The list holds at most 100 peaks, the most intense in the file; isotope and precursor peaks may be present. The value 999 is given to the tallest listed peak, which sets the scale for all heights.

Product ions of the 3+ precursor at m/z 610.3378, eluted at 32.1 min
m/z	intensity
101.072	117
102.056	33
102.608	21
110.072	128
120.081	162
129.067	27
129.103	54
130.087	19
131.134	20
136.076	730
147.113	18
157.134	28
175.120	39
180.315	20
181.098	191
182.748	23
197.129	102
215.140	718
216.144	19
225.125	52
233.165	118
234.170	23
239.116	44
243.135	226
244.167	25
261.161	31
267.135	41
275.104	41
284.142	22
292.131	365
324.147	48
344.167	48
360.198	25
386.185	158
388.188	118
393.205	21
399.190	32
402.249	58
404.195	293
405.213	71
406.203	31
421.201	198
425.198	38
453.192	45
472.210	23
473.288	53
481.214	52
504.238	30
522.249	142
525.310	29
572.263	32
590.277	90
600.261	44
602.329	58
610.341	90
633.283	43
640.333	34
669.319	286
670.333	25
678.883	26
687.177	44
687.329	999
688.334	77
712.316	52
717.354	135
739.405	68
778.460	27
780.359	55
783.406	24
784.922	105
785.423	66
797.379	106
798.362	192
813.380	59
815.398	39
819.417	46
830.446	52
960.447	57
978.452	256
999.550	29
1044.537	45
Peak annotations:
* 175.120 = y1 +R
* 402.249 = y4 +GAV
* 473.288 = y5 +A
* 602.329 = y6 +E
* 717.354 = y7 +D
* 830.446 = y8 +I
* 1044.537 = y10 +DV
* 678.883 = y13 2+ +KAI
* 784.922 = y15 2+ +PD
* 261.161 = b2 +FL
* 999.550 = b9
* 233.165 = a2
* 102.056 = immonium E
* 120.081 = immonium F
* 234.170 = a2 M+1
* 785.423 = y15 2+ M+1
Candidate sequences:
1. FLPDKAIDVIDEAGAVR (confidence 90%)
Chemical formula: C82H133N21O26; Calculated monoisotopic mass: 1827.9731 Da; Precursor error: +10.1 ppm; Cleavages seen: 9 of 16; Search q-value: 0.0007; Measured neutral mass: 1827.992 Da; Order not fixed by the main ion series: F1-L2, P3-D4, K5-I7, D8-V9, G14-V16

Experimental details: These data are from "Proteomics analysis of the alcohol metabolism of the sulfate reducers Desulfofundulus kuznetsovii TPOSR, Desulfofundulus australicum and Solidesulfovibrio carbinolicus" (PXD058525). The sample: material: cells; genotype: wild type; treatment: electron donor: ethanol; dose: 20 mM; medium: sulfate basal medium with cobalt and vitamin B12; time: mid-exponential phase. The protease here was trypsin. Acquired on Orbitrap Exploris 480 with HCD.